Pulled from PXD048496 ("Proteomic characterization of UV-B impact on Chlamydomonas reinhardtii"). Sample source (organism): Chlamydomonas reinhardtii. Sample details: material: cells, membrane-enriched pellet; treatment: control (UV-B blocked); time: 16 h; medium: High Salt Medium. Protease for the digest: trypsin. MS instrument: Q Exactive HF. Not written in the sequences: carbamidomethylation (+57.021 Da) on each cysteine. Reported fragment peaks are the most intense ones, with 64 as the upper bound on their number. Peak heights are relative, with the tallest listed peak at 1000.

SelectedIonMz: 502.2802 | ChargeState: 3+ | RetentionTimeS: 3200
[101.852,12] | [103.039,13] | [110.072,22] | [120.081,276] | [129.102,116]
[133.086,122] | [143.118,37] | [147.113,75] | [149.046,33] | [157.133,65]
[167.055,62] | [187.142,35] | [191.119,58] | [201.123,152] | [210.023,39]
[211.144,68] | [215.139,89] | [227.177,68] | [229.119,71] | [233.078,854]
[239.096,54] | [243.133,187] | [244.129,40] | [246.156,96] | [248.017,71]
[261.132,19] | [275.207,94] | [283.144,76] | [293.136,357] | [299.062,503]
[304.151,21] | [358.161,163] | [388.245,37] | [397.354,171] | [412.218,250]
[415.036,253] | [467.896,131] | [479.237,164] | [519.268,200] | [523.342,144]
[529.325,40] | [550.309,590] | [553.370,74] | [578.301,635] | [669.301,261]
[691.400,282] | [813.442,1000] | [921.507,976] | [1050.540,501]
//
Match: LLEVEFAALEDKK
Probability correct: 98%
PTMs: none; Chemical formula: C69H113N15O22; Calculated mass: 1503.8185 Da; Precursor error: +0.2 ppm; Matched intensity: 26%; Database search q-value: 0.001; Stretches of unproven order: E3-V4, F6-L9, E10-D11
Annotated peaks: immonium F at 120.08; y1-H2O at 129.10; y1 at 147.11; b2 at 227.18; y2 at 275.21; internal-EVE at 358.16; y4 at 519.27; y8 at 921.51; y9 at 1050.54